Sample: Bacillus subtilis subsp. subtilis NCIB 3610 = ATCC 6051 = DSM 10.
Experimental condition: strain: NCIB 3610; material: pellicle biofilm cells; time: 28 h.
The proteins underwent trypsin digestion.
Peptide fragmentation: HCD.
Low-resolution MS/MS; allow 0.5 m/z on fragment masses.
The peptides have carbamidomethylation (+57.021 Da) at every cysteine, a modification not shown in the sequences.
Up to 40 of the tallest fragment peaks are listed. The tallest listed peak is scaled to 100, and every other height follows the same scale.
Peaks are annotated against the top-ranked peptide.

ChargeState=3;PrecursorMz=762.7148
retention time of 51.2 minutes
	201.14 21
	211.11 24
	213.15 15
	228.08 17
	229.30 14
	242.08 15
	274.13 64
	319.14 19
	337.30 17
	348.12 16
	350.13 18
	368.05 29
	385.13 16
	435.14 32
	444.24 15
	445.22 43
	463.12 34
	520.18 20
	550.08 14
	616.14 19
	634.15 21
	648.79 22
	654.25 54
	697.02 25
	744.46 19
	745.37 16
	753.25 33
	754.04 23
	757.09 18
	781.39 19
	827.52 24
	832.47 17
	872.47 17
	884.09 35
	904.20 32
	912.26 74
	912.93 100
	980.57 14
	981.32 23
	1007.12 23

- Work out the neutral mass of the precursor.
  2285.123 Da, obtained as 3 × (m/z − 1.00728).

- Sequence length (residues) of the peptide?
  Length: 19 residues.

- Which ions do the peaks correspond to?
  y2 = 274.13 | y5 2+ = 337.30 | y11 2+ = 697.02 | y12 2+ = 753.25 | y14 2+ = 884.09 | y15 2+ = 912.93 | y16 2+ = 981.32 | y16 3+ = 654.25 | b4 = 463.12 | b5 = 520.18 | b6 = 634.15 | b7 = 781.39 | b17 2+ = 1007.12 | y3-H2O = 385.13 | y12-H2O 2+ = 744.46 | b6-H2O = 616.14 | a4 = 435.14 | y7 2+ or b4-H2O = 445.22

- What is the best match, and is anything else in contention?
  * [-17.0265]-QITHGNFINFLESENREVR 99%

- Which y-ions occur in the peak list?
  y2, y5, y11, y12, y14, y15 and y16.

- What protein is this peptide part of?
  Oligopeptidase PepF (pepF, O31605), residues 262 to 280.

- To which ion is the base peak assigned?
  The ion y15 2+ gives the peak at m/z 912.93; it corresponds to the last 15 residues (GNFINFLESENREVR), charge 2+.